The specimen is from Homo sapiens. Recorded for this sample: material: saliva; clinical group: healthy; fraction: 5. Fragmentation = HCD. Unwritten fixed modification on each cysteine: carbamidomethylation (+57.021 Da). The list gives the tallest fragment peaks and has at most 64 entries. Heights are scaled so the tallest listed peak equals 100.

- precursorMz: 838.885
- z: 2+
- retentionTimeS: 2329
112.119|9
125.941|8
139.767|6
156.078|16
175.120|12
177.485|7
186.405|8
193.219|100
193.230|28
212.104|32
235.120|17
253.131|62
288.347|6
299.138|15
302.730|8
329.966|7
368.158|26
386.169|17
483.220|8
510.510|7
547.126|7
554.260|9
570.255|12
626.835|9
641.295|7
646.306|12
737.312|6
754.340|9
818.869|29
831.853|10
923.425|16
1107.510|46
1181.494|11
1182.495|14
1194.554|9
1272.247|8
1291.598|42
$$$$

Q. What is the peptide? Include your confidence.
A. PNSSPSPSPGQASETPH [confident]

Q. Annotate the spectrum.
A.
* 156.08 = y1+
* 212.10 = b2+
* 235.12 = y2-H2O+
* 253.13 = y2+
* 299.14 = b3+
* 368.16 = b4-H2O+
* 386.17 = b4+
* 483.22 = b5+
* 554.26 = y11++
* 570.26 = b6+
* 641.30 = y6+
* 646.31 = y13++
* 737.31 = b8-NH3+
* 754.34 = b8+
* 923.43 = y9+
* 1107.51 = b12+
* 1194.55 = b13+
* 1291.60 = y13+

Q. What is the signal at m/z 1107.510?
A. It is b12+ at m/z 1107.510: the first 12 residues (PNSSPSPSPGQA), charge 1+.

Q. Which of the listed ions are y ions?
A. y1, y2, y6, y9, y11 and y13.

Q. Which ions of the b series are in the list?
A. b2, b3, b4, b5, b6, b8, b12 and b13.

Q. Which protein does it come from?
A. Sulfotransferase 2B1 (SULT2B1, O00204), residues 345 to 361.